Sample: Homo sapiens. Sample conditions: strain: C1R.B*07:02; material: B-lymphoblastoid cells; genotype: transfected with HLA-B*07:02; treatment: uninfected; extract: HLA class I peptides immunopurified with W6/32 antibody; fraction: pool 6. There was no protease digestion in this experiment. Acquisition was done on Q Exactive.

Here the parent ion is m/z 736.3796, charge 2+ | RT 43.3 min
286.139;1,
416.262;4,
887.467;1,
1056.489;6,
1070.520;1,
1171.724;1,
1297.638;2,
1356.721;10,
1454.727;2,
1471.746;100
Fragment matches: 416.262 y4, 887.467 y8, 1356.721 y13, 286.139 b3, 1056.489 b10, 1297.638 b13, 1070.520 y10-NH3, 1471.746 precursor
Leading candidate: DIGVAEAERDAGIR 90%
PTMs: none
Backbone bonds with an ion: 5 of 13
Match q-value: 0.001
Protein's organism: Homo sapiens
Neutral mass: 1470.745 Da
Residues the ladder does not order: I2-G3, V4-E6, A7-D10, A11-I13